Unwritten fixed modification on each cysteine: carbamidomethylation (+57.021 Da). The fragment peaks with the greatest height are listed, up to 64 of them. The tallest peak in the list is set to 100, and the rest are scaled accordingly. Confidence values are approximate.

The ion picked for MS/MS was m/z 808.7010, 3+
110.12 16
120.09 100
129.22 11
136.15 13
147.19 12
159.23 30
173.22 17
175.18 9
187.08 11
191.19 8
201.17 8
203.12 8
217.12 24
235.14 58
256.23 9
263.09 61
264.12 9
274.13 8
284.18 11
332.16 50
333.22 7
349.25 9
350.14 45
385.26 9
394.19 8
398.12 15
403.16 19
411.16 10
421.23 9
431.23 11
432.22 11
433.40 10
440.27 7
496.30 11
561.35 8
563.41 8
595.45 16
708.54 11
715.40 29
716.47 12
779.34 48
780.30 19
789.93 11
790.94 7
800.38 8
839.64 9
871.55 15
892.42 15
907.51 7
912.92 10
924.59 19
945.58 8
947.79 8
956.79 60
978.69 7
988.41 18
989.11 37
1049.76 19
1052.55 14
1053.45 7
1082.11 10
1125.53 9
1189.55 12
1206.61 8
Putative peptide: FDSVSM(ox)YYLLHCLPGEM(ox)TTK - secure, 99%
Mods: oxidation on M6 and oxidation on M17 | Cleavages seen: 13 of 19 | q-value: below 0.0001 | Observed mass: 2423.081 Da | Order not fixed by the main ion series: F1-D2, S5-M6, P14-E16
Peaks accounted for:
- Imm-F, 120.09
- b2, 263.09
- a2, 235.14
- b3-H2O or y3-NH3, 332.16
- y7, 779.34
- b3, 350.14
- y7 iso1, 780.30
- y16²⁺, 988.41
- Imm-H, 110.12
- y10²⁺, 595.45
- y8, 892.42
- y14²⁺, 871.55
- y9, 1052.55
- Imm-Y, 136.15
- y1, 147.19
- y10, 1189.55
- b4-H2O, 431.23
- y12²⁺, 708.54
- y4, 496.30
- y13²⁺, 789.93
- a4, 421.23
- y3²⁺, 175.18
- y3, 349.25
- y9 iso1, 1053.45

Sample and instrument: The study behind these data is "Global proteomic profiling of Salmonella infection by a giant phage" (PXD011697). The material is from Salmonella phage SPN3US. Conditions of this sample: material: cells; medium: M9CA medium with glucose. Digested with trypsin. Instrument: Orbitrap Fusion Lumos. Expect fragment mass errors of up to 0.5 m/z.